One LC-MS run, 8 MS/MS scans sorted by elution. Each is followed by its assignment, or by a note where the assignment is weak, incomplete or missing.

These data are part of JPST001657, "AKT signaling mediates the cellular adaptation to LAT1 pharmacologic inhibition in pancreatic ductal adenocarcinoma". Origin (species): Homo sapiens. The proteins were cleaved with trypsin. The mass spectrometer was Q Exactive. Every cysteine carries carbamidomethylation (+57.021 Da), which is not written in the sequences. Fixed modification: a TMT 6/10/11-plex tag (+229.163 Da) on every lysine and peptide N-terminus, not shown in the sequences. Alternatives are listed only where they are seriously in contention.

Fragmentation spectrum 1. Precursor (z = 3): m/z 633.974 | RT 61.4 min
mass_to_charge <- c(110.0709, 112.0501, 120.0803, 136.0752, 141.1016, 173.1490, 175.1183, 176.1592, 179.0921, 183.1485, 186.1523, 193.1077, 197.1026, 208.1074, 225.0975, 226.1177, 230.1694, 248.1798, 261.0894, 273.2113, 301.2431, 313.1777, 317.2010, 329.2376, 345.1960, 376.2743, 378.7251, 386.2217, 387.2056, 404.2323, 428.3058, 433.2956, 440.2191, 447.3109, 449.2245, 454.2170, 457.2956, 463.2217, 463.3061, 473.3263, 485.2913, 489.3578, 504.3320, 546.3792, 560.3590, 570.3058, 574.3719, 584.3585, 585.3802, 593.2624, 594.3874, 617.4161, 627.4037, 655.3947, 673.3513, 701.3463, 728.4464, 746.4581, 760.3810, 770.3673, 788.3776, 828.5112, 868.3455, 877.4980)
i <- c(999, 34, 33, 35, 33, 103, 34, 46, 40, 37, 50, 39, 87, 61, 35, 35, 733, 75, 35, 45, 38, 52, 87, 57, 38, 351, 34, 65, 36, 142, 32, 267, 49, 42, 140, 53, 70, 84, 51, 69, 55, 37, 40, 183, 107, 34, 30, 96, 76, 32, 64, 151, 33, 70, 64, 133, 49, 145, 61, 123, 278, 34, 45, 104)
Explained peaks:
y1	376.2743
y2	433.2956
y3	546.3792
y4	617.4161
y5	746.4581
y6	877.4980
b1	317.2010
b2	404.2323
y5-H2O	728.4464
b2-H2O	386.2217
b4-H3PO4	570.3058
b5-H3PO4	701.3463
b6-H3PO4	788.3776
b6-H2O	868.3455
b7-H3PO4²⁺	463.2217
b9-H3PO4²⁺	593.2624
int SH-CO	197.1026
int SH	225.0975
int ME	261.0894
immonium H	110.0709
whole tag	230.1694
Match: SSPS(ph)MSHMEALGK
Estimated confidence: probable
Molecular formula: C71[13C]8H133N18[15N]2O27PS2; Theoretical neutral mass: 1898.9037 Da; From protein: Calmodulin-regulated spectrin-associated protein 3 (CAMSAP3, Q9P1Y5); Measured neutral mass: 1898.900 Da; Residues the ladder does not order: P3-H7

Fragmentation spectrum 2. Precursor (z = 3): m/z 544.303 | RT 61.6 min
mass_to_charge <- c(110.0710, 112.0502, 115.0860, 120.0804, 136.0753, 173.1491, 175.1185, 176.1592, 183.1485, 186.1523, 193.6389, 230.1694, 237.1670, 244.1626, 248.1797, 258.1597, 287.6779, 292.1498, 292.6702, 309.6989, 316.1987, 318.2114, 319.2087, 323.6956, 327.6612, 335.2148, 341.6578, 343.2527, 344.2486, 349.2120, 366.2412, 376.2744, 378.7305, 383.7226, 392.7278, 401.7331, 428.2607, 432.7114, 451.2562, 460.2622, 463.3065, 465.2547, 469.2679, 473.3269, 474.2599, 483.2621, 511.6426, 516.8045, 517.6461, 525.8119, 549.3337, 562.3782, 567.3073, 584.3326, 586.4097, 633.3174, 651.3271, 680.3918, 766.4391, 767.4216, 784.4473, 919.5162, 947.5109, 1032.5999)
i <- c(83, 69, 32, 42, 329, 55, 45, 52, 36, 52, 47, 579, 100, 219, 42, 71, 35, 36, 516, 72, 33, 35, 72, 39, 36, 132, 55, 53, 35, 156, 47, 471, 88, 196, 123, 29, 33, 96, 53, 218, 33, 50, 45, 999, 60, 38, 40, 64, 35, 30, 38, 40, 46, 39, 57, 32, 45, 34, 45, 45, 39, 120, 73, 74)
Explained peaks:
y1	376.2744
y2	473.3269
y2²⁺	237.1670
y3	586.4097
b1²⁺	193.6389
b2²⁺	258.1597
b3²⁺	341.6578
b3-H3PO4	584.3326
b3-H3PO4²⁺	292.6702
b4-H3PO4²⁺	349.2120
b5-H3PO4	784.4473
b5-H3PO4²⁺	392.7278
b5-H2O²⁺	432.7114
b6-H3PO4	947.5109
b6-H3PO4²⁺	474.2599
precursor-H3PO4³⁺	511.6426
immonium Y	136.0753
whole tag	230.1694
Match: RES(ph)LSYIPK
Estimated confidence: secure
Molecular formula: C65[13C]8H122N15[15N]2O22P; Theoretical neutral mass: 1629.8897 Da; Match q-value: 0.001; From protein: Pleckstrin homology domain-containing family G member 3 (PLEKHG3, A1L390); Measured neutral mass: 1629.887 Da; Residues the ladder does not order: L4-Y6

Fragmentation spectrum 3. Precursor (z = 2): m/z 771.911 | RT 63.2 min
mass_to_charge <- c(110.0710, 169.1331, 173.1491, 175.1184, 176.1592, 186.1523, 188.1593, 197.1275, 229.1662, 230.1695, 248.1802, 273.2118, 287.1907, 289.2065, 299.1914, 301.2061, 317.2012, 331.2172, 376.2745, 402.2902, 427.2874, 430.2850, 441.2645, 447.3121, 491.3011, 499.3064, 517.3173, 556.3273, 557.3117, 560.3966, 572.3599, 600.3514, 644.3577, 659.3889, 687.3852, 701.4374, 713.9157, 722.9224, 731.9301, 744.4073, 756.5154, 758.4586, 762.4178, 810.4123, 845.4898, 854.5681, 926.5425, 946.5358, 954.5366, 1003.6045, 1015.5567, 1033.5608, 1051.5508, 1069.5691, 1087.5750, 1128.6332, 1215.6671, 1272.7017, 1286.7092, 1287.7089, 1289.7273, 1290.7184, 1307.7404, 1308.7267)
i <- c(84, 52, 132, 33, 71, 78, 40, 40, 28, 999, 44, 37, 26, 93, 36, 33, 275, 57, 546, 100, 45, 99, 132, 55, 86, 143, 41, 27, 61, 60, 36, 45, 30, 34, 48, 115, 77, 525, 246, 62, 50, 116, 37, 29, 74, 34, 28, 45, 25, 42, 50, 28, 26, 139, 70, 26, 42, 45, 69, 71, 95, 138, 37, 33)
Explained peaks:
y1	376.2745
y2	491.3011
y4	701.4374
y5	758.4586
y6	845.4898
y7	946.5358
b1	317.2012
b2	430.2850
y8-H3PO4	1015.5567
y9-H3PO4	1128.6332
b3-H3PO4	499.3064
b4-H3PO4	600.3514
b5-H3PO4	687.3852
b6-H3PO4	744.4073
b8-H3PO4	954.5366
b9-H3PO4	1069.5691
a1	289.2065
a2	402.2902
precursor-H3PO4²⁺	722.9224
whole tag	230.1695
Match: SIS(ph)TSGPLDK
Estimated confidence: favoured
Lower-ranked matches: SIST(ph)SGPLDK - outside chance
The fragments leave the site open.
From protein: C-myc promoter-binding protein (DENND4A, Q7Z401); Measured neutral mass: 1541.807 Da

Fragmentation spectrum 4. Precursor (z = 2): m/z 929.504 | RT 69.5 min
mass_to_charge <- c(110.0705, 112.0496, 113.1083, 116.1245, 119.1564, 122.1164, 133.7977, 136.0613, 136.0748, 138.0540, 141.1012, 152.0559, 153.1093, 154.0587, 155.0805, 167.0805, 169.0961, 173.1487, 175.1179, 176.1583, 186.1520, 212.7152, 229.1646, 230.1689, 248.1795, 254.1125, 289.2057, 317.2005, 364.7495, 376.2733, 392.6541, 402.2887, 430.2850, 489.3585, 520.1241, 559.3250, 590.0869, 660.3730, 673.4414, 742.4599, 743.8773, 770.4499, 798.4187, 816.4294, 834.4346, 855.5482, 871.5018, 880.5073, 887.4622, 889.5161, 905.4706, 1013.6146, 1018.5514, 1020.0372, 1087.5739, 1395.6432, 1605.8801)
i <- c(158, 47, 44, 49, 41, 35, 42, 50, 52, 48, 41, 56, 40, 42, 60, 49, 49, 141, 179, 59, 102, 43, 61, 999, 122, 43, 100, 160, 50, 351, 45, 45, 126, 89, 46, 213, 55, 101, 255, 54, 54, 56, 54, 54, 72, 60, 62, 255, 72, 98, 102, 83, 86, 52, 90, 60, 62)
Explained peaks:
y1	376.2733
y2	489.3585
y4	673.4414
b1	317.2005
b2	430.2850
b3	559.3250
b4	660.3730
b6	834.4346
b7	905.4706
b8	1018.5514
y5-H3PO4	742.4599
y6-H3PO4	855.5482
y8-H3PO4	1013.6146
b6-H2O	816.4294
b7-H2O	887.4622
b9-H3PO4	1087.5739
a1	289.2057
a2	402.2887
precursor-H3PO4²⁺	880.5073
whole tag	230.1689
Match: SLETSSALS(ph)PSLK
Estimated confidence: secure
Molecular formula: C72[13C]8H139N16[15N]2O29P; Theoretical neutral mass: 1856.9902 Da; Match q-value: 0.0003; From protein: Probable helicase senataxin (SETX, Q7Z333); Measured neutral mass: 1856.993 Da; Residues the ladder does not order: P10-S11

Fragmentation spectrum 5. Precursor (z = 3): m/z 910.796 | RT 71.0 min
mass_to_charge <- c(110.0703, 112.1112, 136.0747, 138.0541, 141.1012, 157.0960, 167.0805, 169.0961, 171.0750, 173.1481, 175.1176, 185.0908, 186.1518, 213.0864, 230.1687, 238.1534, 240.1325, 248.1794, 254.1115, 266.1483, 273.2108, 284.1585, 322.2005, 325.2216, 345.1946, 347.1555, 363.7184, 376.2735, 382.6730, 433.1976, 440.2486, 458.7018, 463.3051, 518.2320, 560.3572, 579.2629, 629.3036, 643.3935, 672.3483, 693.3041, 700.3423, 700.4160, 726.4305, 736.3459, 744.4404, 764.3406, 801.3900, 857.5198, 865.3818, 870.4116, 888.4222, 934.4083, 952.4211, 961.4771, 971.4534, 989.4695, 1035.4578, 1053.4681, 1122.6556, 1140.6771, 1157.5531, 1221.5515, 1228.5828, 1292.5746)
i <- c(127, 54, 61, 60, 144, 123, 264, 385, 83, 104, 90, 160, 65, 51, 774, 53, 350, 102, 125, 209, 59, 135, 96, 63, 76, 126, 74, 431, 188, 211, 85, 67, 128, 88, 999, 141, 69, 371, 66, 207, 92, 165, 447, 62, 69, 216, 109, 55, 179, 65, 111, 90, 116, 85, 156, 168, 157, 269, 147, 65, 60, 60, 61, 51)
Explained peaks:
y1	376.2735
y2	463.3051
y3	560.3572
b1	345.1946
b3	579.2629
b4	693.3041
b5	764.3406
b6	865.3818
b7	952.4211
b8	1053.4681
b10	1221.5515
y4-H3PO4	643.3935
y4-H3PO4²⁺	322.2005
y5-H3PO4	744.4404
y6-H3PO4	857.5198
y9-H3PO4	1140.6771
b4-CH4SO	629.3036
b5-CH4SO	700.3423
b6-CH4SO	801.3900
b7-CH4SO	888.4222
b7-H2O	934.4083
b8-CH4SO	989.4695
b8-H2O	1035.4578
b10-CH4SO	1157.5531
a5	736.3459
int PAA	240.1325
int PSV-H2O	266.1483
int PSV	284.1585
int PAALS	440.2486
whole tag	230.1687
Match: DSM(ox)NATSTPAALSPSVLTT(ph)PSK
Estimated confidence: secure
Molecular formula: C107[13C]8H195N26[15N]2O43PS; Theoretical neutral mass: 2729.3600 Da; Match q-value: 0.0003; From protein: Protein HIRA (HIRA, P54198); Measured neutral mass: 2729.366 Da; Residues the ladder does not order: S2-M3, P9-A10, A11-T19

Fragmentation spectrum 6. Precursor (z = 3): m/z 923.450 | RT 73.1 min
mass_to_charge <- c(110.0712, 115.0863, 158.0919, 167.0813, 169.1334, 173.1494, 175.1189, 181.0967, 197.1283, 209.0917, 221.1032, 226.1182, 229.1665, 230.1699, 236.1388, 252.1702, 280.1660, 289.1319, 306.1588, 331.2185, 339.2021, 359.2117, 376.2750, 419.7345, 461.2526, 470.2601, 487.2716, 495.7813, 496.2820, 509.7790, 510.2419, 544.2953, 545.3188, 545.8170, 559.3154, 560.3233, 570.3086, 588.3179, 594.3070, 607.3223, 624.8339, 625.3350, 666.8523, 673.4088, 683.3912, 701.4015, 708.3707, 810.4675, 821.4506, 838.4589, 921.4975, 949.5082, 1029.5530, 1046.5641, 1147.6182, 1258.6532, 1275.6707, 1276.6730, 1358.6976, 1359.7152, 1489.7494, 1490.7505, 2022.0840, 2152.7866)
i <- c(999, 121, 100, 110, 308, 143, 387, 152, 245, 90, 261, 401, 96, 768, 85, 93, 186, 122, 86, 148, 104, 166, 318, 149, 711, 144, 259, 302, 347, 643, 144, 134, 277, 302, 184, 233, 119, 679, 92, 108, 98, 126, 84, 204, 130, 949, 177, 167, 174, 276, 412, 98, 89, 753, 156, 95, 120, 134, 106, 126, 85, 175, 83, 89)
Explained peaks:
y1	175.1189
y2	306.1588
y5	607.3223
y6	708.3707
y7	821.4506
y8	949.5082
y9	1046.5641
y10	1147.6182
y11	1275.6707
b1	359.2117
b2	487.2716
b3	588.3179
b4	701.4015
b5	838.4589
b5²⁺	419.7345
b6²⁺	510.2419
y1-NH3	158.0919
y2-NH3	289.1319
y11-NH3	1258.6532
y13-CH4SO	1489.7494
b3-H2O	570.3086
b4-H2O	683.3912
b6-H3PO4	921.4975
b6-H3PO4²⁺	461.2526
b7-H3PO4²⁺	509.7790
b8-H3PO4²⁺	559.3154
b9-H3PO4²⁺	624.8339
a1	331.2185
a3	560.3233
a4	673.4088
a5	810.4675
int PV-CO	169.1334
int PV	197.1283
int PQ	226.1182
int PQL	339.2021
immonium H	110.0712
whole tag	230.1699
b9-H3PO4²⁺ isotope	625.3350
y11 isotope	1276.6730
Match: EQTLHT(ph)PVMM(ox)QTPQLTSTIMR
Estimated confidence: probable
Molecular formula: C111[13C]4H196N30[15N]O39PS3; Theoretical neutral mass: 2767.3311 Da; From protein: Cohesin subunit SA-2 (STAG2, Q8N3U4); Measured neutral mass: 2767.328 Da; Residues the ladder does not order: P7-M10, S17-I19

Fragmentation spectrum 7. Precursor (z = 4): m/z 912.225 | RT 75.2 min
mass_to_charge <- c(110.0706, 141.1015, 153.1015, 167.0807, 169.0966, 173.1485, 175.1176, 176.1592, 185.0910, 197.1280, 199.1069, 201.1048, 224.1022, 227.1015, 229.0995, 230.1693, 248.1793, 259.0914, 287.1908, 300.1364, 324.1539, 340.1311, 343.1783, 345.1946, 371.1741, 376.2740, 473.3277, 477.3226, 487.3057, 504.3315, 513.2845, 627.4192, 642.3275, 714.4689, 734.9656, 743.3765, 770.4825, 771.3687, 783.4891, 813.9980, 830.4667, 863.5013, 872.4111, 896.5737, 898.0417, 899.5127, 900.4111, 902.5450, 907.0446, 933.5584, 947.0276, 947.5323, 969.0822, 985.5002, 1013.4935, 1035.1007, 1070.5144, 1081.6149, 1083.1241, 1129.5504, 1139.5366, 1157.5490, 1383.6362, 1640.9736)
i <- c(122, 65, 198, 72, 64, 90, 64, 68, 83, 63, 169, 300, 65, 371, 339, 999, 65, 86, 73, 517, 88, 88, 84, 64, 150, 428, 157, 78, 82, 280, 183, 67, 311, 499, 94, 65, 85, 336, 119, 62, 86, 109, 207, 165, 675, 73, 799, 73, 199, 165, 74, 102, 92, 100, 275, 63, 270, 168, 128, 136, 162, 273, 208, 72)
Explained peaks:
y1	376.2740
y2	504.3315
y4	714.4689
y13²⁺	947.0276
b1	287.1908
b3	513.2845
b4	642.3275
b5	771.3687
b6	900.4111
b7	1013.4935
b8	1070.5144
b9	1157.5490
b11	1383.6362
y2-NH3	487.3057
y5-H3PO4	783.4891
y6-H3PO4	896.5737
y7-H3PO4²⁺	627.4192
y9-H3PO4²⁺	734.9656
y10-H3PO4²⁺	770.4825
y11-H3PO4²⁺	813.9980
y13-H3PO4²⁺	898.0417
y14-H3PO4²⁺	933.5584
y15-H3PO4²⁺	969.0822
y17-H3PO4²⁺	1083.1241
b9-H2O	1139.5366
a5	743.3765
a6	872.4111
a7	985.5002
a9	1129.5504
int AP-CO	141.1015
int SP-H2O	167.0807
int AP	169.0966
int SP	185.0910
int PE-CO	199.1069
int PM-CO	201.1048
int PE	227.1015
int PM	229.0995
int EE	259.0914
int PMA	300.1364
int PEP	324.1539
int PMAA	371.1741
whole tag	230.1693
y13²⁺ isotope	947.5323
Match: GPEEEEIGSPEPMAAPASASQKLS(ph)PLQK
Estimated confidence: secure
Molecular formula: C147[13C]12H261N35[15N]3O54PS; Theoretical neutral mass: 3644.8617 Da; From protein: Kinesin-like protein KIF22 (KIF22, Q14807); Measured neutral mass: 3644.871 Da; Residues the ladder does not order: P2-E3, P10-E11, P12-A15, P16-S24, P25-L26

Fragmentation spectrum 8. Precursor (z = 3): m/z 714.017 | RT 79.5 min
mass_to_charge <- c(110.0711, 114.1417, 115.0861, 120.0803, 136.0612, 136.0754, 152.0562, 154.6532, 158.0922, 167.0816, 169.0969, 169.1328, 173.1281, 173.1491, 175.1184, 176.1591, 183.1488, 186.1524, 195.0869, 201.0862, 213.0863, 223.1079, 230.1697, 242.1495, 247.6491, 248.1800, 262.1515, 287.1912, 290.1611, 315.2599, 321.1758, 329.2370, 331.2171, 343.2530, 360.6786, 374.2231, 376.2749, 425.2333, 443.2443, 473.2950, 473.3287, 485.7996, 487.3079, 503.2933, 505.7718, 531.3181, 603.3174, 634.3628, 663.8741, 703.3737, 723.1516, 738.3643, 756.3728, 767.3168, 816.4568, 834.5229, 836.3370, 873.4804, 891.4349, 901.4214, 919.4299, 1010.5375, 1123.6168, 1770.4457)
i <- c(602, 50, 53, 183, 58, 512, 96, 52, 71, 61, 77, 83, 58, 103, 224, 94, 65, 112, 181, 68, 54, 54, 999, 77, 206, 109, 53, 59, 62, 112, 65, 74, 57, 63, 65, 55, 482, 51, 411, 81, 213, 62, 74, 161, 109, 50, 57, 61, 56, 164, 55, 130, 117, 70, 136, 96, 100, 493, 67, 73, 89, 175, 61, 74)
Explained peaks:
y1	175.1184
y4	503.2933
y6	703.3737
y7	816.4568
y8	873.4804
y9	1010.5375
y9²⁺	505.7718
y10	1123.6168
b1	287.1912
b2	374.2231
b5	767.3168
y1-NH3	158.0922
b3-H3PO4	443.2443
b6-H3PO4	756.3728
b6-H2O	836.3370
b7-H3PO4	919.4299
int HG	195.0869
int AE	201.0862
int QL	242.1495
immonium H	110.0711
immonium Y	136.0754
whole tag	230.1697
Match: GSS(ph)PESYIHGIAESQLR
Estimated confidence: secure
Molecular formula: C86[13C]4H144N24[15N]O33P; Theoretical neutral mass: 2139.0201 Da; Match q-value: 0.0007; From protein: Dedicator of cytokinesis protein 11 (DOCK11, Q5JSL3); Measured neutral mass: 2139.029 Da; Residues the ladder does not order: S3-E5, S6-Y7, A12-E13, S14-L16